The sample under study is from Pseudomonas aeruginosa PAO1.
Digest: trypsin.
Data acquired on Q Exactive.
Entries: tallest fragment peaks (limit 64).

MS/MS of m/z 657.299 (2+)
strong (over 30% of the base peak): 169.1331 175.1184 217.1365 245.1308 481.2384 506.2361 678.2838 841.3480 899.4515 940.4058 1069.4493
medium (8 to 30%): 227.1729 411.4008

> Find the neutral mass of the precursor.
Applying (m/z − 1.00728) × 2 yields 1312.583 Da.

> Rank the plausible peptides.
LMEVYAEMGDR
ID confidence: 0.99
Not ruled out: none close

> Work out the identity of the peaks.
y(1)+: 175.1184
a(2)+: 217.1365
b(2)+: 245.1308
y(6)+: 678.2838
y(7)+: 841.3480
y(8)+: 940.4058
y(9)+: 1069.4493

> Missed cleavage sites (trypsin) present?
No site was missed.